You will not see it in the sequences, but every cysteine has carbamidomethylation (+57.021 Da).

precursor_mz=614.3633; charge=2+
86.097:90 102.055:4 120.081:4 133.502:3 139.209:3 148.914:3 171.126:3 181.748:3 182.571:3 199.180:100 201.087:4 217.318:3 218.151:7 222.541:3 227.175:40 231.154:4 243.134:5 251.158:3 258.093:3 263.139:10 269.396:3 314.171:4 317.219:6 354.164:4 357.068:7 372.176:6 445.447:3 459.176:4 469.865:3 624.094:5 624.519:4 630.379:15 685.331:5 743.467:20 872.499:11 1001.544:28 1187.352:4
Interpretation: LLEEIAELVAK (prob. 99%)
Share of listed intensity explained: 80%
Bonds covered: 6 of 10
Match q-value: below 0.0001
Neutral mass: 1226.712 Da
Ions assigned: y2 218.151; y3 317.219; y6 630.379; y7 743.467; y8 872.499; y9 1001.544; b2 227.175; a2 199.180; int AE 201.087; int LE 243.134; int EIA 314.171; int LEE-H2O 354.164; int LEE 372.176; imm L/I 86.097; imm E 102.055

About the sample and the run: Biological source: Nitrososphaera viennensis EN76. Peptides were produced with trypsin as the protease. Note that the instrument was Q Exactive Plus. Multiply charged fragments may be listed at their singly charged m/z, since the data were charge-deconvoluted.